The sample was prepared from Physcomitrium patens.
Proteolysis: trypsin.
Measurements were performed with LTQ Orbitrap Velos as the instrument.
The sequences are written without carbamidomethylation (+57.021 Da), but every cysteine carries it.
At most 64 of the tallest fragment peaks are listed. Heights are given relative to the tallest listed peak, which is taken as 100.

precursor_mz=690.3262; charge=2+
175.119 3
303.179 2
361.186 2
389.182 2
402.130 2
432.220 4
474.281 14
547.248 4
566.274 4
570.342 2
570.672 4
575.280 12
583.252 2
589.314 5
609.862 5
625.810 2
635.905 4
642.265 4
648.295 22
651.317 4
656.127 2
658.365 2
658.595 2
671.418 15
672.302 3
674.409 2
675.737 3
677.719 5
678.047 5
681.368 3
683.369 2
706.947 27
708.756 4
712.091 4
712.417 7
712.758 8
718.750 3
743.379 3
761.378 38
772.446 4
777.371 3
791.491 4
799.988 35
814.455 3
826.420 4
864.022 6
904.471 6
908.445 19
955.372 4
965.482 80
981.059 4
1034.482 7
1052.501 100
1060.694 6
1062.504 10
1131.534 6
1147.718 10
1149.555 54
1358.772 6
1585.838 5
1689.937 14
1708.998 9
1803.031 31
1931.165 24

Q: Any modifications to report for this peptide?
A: Yes. What should be reported: acetylation on the N-terminus.

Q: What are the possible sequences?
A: (+42.01)-STPSGFLTDEQR (99%)

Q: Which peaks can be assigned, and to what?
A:
mz,ion
175.119,y_1
303.179,y_2
389.182,int(PSGF)
432.220,y_3
547.248,y_4
566.274,y_10-18^2+
575.280,y_10^2+
625.810,y_11^2+
648.295,y_5
761.378,y_6
908.445,y_7
1034.482,y_9-18
1052.501,y_9
1131.534,y_10-18
1149.555,y_10

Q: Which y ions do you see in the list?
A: y1, y2, y3, y4, y5, y6, y7, y9, y10 and y11.

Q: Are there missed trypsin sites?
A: None.

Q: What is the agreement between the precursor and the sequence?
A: The m/z should be 690.3255 in theory, so the error is +1.0 ppm.

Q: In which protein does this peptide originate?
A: MI domain-containing protein (LOC112282567, A0A2K1KI13), residues 2 to 13.